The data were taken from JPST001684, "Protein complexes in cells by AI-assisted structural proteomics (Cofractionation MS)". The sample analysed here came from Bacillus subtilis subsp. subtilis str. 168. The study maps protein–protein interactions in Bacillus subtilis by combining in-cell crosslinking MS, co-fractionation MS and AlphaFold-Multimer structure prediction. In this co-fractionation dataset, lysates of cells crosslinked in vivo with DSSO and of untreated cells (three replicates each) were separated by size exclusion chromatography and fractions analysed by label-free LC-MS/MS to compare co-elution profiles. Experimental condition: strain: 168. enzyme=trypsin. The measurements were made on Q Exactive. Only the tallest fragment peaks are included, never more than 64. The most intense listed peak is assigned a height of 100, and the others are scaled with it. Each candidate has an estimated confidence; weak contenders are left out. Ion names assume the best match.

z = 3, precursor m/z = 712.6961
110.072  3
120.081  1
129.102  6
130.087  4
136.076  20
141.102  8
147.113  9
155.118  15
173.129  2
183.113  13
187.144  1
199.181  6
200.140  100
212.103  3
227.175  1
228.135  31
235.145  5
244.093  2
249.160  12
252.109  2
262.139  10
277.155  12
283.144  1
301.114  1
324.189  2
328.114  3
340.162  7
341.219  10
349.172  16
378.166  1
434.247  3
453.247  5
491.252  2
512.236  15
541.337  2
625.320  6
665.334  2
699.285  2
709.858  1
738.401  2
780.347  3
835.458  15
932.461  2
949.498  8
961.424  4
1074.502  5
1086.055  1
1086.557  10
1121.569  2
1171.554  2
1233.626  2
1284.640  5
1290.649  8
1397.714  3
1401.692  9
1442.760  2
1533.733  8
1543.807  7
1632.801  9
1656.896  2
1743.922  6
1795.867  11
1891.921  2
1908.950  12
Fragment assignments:
110.072: imm(H)
120.081: imm(F)
129.102: y1-H2O
130.087: y1-NH3
136.076: imm(Y)
147.113: y1
199.181: internal IL-CO
200.140: a2
212.103: internal NP
227.175: internal IL
228.135: b2
244.093: internal DQ
249.160: internal LY-CO
252.109: internal HN
262.139: y2
277.155: internal LY
301.114: internal DQG
324.189: b3-NH3
341.219: b3
349.172: y3
378.166: internal YVD
491.252: internal LYVD
512.236: y4
625.320: y5
709.858: y12++
738.401: y6
835.458: y7
949.498: y8
1086.557: y9
1233.626: y10
1290.649: y11
1401.692: y12-NH3
1533.733: y13
1632.801: y14
1795.867: y15
1891.921: y16-NH3
1908.950: y16
Rank 1: NILYVDQGFHNPLLYSDK
Reliability: almost certain
Mods: none | Chemical formula: C99H146N24O29 | Explained intensity: 77% | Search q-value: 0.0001 | Source protein: tRNA-specific 2-thiouridylase MnmA (mnmA, O35020) | Protein positions: 266-283 | Species: Bacillus subtilis | Precursor neutral mass: 2135.066 Da | Stretches of unproven order: N1-I2